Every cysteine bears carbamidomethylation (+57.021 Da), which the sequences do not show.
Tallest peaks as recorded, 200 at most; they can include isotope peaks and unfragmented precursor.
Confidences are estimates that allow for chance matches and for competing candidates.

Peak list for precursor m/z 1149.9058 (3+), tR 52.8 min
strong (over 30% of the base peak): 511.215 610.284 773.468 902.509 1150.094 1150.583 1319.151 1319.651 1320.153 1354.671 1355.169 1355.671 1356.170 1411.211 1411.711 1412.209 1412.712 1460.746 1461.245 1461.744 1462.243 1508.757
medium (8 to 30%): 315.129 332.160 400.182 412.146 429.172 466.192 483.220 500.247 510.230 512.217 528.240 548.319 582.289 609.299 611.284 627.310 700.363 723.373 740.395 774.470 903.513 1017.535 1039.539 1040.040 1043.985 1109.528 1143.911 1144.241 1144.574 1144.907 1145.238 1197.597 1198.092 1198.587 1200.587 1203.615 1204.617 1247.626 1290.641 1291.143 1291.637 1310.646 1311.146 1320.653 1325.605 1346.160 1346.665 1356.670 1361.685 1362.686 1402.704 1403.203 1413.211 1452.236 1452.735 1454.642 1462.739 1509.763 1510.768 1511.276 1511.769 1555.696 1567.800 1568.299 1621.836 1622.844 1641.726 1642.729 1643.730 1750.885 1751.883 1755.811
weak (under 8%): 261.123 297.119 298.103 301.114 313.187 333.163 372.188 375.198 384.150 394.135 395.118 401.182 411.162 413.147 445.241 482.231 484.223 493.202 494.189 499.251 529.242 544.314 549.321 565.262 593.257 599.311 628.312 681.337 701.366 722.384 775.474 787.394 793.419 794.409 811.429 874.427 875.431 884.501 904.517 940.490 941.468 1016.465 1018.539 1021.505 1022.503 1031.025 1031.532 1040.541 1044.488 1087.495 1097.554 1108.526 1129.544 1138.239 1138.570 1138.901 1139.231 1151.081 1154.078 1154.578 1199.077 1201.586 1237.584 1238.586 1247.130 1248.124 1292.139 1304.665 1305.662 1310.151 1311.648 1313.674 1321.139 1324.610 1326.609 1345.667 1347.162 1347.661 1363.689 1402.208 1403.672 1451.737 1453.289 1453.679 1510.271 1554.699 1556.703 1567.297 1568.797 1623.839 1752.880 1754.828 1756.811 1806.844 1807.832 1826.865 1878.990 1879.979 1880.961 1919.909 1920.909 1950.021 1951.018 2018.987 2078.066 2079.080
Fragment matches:
mz,ion
261.123,int. PY
297.119,b3-18
298.103,b3-17
301.114,int. GEN
313.187,int. NVV
315.129,b3
400.182,int. GENV
401.182,int. GENV iso1
411.162,b4-18
412.146,b4-17
413.147,b4-17 iso1
429.172,b4
500.247,a5
510.230,b5-18
511.215,b5-17
512.217,b5-17 iso1
528.240,b5
529.242,b5 iso1
548.319,y4
549.321,y4 iso1
599.311,a6
609.299,b6-18
610.284,b6-17
611.284,b6-17 iso1
627.310,b6
628.312,b6 iso1
722.384,b7-18
723.373,b7-17
740.395,b7
773.468,y6
774.470,y6 iso1
775.474,y6 iso2
793.419,b8-18
794.409,b8-17
811.429,b8
884.501,y7-18
902.509,y7
903.513,y7 iso1
904.517,y7 iso2
1017.535,y8
1018.539,y8 iso1
1031.025,y17-17^2
1031.532,y17-17^2 iso1
1039.539,y17^2
1040.040,y17^2 iso1
1040.541,y17^2 iso2
1143.911,p-18^3
1144.241,p-18^3 iso1
1144.574,p-18^3 iso2
1144.907,p-18^3 iso3
1154.078,y19^2
1154.578,y19^2 iso1
1197.597,y20^2
1198.092,y20^2 iso1
1198.587,y20^2 iso2
1203.615,y9
1204.617,y9 iso1
1247.130,y21^2
1247.626,y21^2 iso1
1248.124,y21^2 iso2
1290.641,y22^2
1291.143,y22^2 iso1
1291.637,y22^2 iso2
1292.139,y22^2 iso3
1304.665,y10
1305.662,y10 iso1
1310.151,y23-18^2
1310.646,y23-17^2
1311.146,y23-17^2 iso1
1311.648,y23-17^2 iso2
1319.151,y23^2
1319.651,y23^2 iso1
1320.153,y23^2 iso2
1320.653,y23^2 iso3
1345.667,y24-18^2
1346.160,y24-18^2 iso1
1346.665,y24-18^2 iso2
1347.162,y24-18^2 iso3
1354.671,y24^2
1355.169,y24^2 iso1
1355.671,y24^2 iso2
1356.170,y24^2 iso3
1361.685,y11
1362.686,y11 iso1
1363.689,y11 iso2
1402.208,y25-18^2
1402.704,y25-17^2
1403.203,y25-17^2 iso1
1411.211,y25^2
1411.711,y25^2 iso1
1412.209,y25^2 iso2
1412.712,y25^2 iso3
1451.737,y26-18^2
1452.236,y26-17^2
1452.735,y26-17^2 iso1
1460.746,y26^2
1461.245,y26^2 iso1
1461.744,y26^2 iso2
1462.243,y26^2 iso3
1508.757,y12
1509.763,y12 iso1
1510.768,y12 iso2
1511.769,y12 iso3
1567.297,y28^2
1567.800,y28^2 iso1
1568.299,y28^2 iso2
1568.797,y28^2 iso3
1621.836,y13
1622.844,y13 iso1
1623.839,y13 iso2
1750.885,y14
1751.883,y14 iso1
1752.880,y14 iso2
1878.990,y15
1879.979,y15 iso1
1950.021,y16
1951.018,y16 iso1
2078.066,y17
2079.080,y17 iso1
Suggested sequence: QGENVVIAGSVSNDQAKEIFGTWDEPKPYIR (99%)
Calculated mass: 3446.7106 Da
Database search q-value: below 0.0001
Protein's organism: Frankia alni
Neutral mass: 3446.696 Da
Order taken from the database: Q1-E3, N13-D14, P26-K27, P28-R31

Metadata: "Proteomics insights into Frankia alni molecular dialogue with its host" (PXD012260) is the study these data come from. Sample species: Frankia alni ACN14a. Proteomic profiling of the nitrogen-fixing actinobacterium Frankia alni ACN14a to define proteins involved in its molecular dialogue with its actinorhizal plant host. Conditions of this sample: strain: ACN14a. Protease used: trypsin. The measurements were made on Q Exactive.